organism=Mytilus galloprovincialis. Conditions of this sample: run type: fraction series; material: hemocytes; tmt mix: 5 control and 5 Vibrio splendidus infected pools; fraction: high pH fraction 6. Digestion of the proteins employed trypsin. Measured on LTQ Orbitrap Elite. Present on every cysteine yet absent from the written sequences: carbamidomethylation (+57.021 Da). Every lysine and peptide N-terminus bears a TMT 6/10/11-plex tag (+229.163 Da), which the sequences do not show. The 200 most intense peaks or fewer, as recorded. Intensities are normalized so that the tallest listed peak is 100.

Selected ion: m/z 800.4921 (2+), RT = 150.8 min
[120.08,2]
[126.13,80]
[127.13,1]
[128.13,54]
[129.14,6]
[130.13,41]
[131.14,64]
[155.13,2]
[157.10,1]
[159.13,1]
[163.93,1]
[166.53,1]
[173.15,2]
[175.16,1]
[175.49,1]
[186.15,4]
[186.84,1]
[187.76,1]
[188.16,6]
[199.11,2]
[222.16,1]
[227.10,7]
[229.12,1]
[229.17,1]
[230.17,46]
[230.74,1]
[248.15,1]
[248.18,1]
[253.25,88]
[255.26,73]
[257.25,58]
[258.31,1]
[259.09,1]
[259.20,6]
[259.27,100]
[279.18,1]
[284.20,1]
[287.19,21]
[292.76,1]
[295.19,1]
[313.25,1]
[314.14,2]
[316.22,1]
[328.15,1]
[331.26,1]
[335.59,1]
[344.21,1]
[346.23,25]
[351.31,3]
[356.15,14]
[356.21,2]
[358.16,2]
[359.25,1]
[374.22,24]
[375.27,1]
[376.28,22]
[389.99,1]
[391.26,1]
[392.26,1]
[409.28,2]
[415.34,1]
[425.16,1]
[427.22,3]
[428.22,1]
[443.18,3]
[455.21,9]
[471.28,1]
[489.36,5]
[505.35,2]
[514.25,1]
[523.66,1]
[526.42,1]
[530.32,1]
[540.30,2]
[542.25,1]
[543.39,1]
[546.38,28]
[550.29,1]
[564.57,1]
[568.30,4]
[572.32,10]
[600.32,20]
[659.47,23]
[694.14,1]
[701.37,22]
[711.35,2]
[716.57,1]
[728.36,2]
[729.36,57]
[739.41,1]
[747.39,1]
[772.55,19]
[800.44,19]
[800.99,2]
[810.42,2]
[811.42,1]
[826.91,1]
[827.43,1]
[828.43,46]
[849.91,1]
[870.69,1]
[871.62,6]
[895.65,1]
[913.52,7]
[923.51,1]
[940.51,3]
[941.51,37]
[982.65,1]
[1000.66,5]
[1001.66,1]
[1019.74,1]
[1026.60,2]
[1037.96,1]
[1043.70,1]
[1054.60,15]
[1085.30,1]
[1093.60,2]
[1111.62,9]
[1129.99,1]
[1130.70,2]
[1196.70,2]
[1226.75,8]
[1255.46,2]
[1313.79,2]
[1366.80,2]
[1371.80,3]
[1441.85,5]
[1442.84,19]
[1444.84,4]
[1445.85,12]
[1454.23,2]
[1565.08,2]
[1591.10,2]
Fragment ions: y1 +K = 376.28, y2 +L = 489.36, y3 +G = 546.38, y4 +L = 659.47, y5 +L = 772.55, y6 +V = 871.62, y7 +E = 1000.66, y9 +PE = 1226.75, y10 +S = 1313.79, b1 +G = 287.19, b2 +S = 374.22, b3 +P = 471.28, b4 +E = 600.32, b5 +E = 729.36, b6 +V = 828.43, b7 +L = 941.51, b8 +L = 1054.60, b9 +G = 1111.62, y1-NH3 = 359.25, y7-H2O = 982.65, b2-H2O = 356.21, b5-H2O = 711.35, b6-H2O = 810.42, b7-H2O = 923.51, b9-H2O = 1093.60, a1 = 259.20, a2 = 346.23, a4 = 572.32, a5 = 701.37, a6 = 800.44, a7 = 913.52, int(PE-CO) = 199.11, int(PE) = 227.10, int(EV) = 229.12, int(EE) = 259.09, int(LLG) = 284.20, int(SPE) = 314.14, int(PEE) = 356.15, int(EEV) = 358.16, int(SPEE) = 443.18, int(PEEV) = 455.21, int(PEEVL) = 568.30, tag ion = 230.17, tag reporter = 126.13, tag reporter = 127.13, tag reporter = 128.13, tag reporter = 129.14, tag reporter = 130.13, tag reporter = 131.14, b6-H2O M+1 = 811.42, y7 M+1 = 1001.66
Assignment: GSPEEVLLGLK
Est. probability: 99%
Modifications: only the fixed ones; Precursor mass error: +3.0 ppm; Matched intensity: 63%; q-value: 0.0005; Protein's organism: Mytilus galloprovincialis; Precursor neutral mass: 1598.970 Da